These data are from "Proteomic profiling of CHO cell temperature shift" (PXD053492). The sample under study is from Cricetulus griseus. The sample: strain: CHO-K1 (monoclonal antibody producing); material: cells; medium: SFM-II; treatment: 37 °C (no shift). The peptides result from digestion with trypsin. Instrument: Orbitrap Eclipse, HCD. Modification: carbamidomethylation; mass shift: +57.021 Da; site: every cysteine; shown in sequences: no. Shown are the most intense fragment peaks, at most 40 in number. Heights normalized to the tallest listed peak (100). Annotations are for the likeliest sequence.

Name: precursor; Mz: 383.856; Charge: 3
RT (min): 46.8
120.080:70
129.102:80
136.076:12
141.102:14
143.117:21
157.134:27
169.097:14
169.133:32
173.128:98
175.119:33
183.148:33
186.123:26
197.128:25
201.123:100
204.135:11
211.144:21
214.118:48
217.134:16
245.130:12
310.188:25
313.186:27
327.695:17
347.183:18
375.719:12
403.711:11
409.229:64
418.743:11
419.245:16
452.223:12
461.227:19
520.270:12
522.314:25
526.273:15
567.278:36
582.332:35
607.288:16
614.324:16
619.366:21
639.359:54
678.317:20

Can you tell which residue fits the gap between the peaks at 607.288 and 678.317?
A residue mass of 71.037, that of alanine (A), matches the observed gap of 71.029.

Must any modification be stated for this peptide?
Yes, record oxidation on M8.

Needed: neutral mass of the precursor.
1148.546 Da = 3 × (m/z − 1.00728).

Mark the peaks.
201.123 a2+; 175.119 y1+; 678.317 y6+; 461.227 y8++; 607.288 y5+; 614.324 y6-CH4SO+; 452.223 y8-H2O++; 403.711 y7++

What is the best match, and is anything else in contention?
DLDKADGM(ox)IR, 0.99